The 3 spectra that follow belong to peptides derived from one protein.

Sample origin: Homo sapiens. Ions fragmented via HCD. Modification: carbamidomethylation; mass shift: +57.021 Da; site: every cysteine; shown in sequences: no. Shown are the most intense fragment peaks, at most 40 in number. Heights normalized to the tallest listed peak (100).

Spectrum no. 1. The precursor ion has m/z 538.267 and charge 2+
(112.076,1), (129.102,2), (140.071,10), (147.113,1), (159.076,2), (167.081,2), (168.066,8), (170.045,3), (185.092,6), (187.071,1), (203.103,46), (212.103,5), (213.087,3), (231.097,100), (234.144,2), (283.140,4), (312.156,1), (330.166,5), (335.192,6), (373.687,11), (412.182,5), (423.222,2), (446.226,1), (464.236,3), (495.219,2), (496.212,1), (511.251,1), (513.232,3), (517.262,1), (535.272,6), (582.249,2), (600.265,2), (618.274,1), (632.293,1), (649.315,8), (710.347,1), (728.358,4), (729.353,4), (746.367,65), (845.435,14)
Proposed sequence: TEVPNAETSK
ID confidence: 99%
Competing matches: none found
Matched peaks:
* 129.102 = y1-18
* 147.113 = y1
* 203.103 = a2
* 212.103 = int PN
* 213.087 = b2-18
* 231.097 = b2
* 234.144 = y2
* 283.140 = int PNA
* 312.156 = b3-18
* 330.166 = b3
* 335.192 = y3
* 373.687 = y7(2+)
* 412.182 = int PNAE
* 423.222 = y8(2+)
* 446.226 = y4-18
* 464.236 = y4
* 513.232 = int PNAET
* 517.262 = y5-18
* 535.272 = y5
* 600.265 = int PNAETS
* 632.293 = y6-17
* 649.315 = y6
* 728.358 = y7-18
* 746.367 = y7
* 845.435 = y8

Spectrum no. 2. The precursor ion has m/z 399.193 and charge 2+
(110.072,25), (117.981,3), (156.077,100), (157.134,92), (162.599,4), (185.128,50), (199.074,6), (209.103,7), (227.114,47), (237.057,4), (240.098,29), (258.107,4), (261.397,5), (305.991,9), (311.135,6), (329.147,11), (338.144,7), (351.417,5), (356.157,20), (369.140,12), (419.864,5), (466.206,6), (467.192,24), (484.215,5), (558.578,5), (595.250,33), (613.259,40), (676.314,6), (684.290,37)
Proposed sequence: LAEQEAH
ID confidence: 99%
Competing matches: none found
Matched peaks:
* 110.072 = immonium H
* 156.077 = y1
* 157.134 = a2
* 185.128 = b2
* 209.103 = y2-18
* 227.114 = y2
* 240.098 = int EQ-18
* 258.107 = int EQ
* 311.135 = int AEQ-18
* 329.147 = int AEQ
* 338.144 = y3-18
* 356.157 = y3
* 466.206 = y4-18
* 467.192 = y4-17
* 484.215 = y4
* 595.250 = y5-18
* 613.259 = y5
* 684.290 = y6

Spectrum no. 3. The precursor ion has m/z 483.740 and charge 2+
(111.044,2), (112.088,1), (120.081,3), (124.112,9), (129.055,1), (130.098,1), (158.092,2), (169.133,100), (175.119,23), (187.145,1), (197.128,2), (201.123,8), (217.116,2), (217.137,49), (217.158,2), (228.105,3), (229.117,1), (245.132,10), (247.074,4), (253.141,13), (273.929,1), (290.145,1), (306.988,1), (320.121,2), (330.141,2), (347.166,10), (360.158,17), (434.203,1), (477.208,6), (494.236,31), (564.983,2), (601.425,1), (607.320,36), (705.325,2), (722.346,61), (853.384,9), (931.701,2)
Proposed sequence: LMDIFGDR
ID confidence: 99%
Competing matches: none found
Matched peaks:
* 112.088 = immonium R-17
* 120.081 = immonium F
* 158.092 = y1-17
* 175.119 = y1
* 201.123 = int DI-28
* 217.137 = a2
* 229.117 = int DI
* 245.132 = b2
* 247.074 = int MD
* 290.145 = y2
* 320.121 = int FGD
* 330.141 = y3-17
* 347.166 = y3
* 360.158 = b3
* 477.208 = y4-17
* 494.236 = y4
* 607.320 = y5
* 705.325 = y6-17
* 722.346 = y6
* 853.384 = y7

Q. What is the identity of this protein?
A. GTPase IMAP family member 4 (GIMAP4, Q9NUV9).

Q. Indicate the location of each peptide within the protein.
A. TEVPNAETSK (92-101), LMDIFGDR (178-185), LAEQEAH (283-289).

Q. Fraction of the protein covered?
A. The peptides cover 25 of the 329 residues, i.e. 8%.